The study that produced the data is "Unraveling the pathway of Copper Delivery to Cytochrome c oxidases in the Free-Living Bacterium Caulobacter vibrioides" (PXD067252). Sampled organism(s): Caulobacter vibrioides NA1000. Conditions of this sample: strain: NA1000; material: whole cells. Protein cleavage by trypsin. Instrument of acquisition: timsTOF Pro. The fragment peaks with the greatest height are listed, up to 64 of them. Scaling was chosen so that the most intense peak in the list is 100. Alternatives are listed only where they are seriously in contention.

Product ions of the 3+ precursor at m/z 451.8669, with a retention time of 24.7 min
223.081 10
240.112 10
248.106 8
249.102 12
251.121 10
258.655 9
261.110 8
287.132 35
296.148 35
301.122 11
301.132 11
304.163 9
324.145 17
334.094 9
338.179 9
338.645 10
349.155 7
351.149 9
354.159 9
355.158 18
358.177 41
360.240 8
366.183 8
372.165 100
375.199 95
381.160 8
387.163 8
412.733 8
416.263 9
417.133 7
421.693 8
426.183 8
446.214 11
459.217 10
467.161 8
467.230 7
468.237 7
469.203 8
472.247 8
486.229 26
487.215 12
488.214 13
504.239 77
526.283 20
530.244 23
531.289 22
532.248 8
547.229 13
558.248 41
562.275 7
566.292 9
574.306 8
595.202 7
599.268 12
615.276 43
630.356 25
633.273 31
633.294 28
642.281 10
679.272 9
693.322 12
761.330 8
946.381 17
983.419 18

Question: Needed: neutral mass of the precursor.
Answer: Mass (neutral) 1352.579 Da, computed as (m/z − 1.00728) × 3.

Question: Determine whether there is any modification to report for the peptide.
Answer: No, there is none to report.

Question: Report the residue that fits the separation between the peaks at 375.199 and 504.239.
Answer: gap=129.040; residue=glutamate (E); residue mass=129.043

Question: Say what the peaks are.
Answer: [(304.163, "y2 +ER"), (375.199, "y3 +A"), (504.239, "y4 +E"), (633.294, "y5 +E"), (372.165, "b3 +AYH"), (558.248, "b4 +W"), (287.132, "y2-NH3"), (358.177, "y3-NH3"), (486.229, "y4-H2O"), (487.215, "y4-NH3"), (615.276, "y5-H2O"), (633.273, "y9-NH3++"), (354.159, "b3-H2O"), (301.132, "int YH"), (324.145, "int HW")]

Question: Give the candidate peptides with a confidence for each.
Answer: {"AYHWYEEAER": 0.99}

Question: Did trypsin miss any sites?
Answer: No site was missed.

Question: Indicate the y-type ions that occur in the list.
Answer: y2, y3, y4 and y5.

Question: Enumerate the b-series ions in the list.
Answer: b3 and b4.

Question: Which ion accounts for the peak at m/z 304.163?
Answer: The ion at m/z 304.163 is y2, corresponding to the last 2 residues (ER), charge 1+.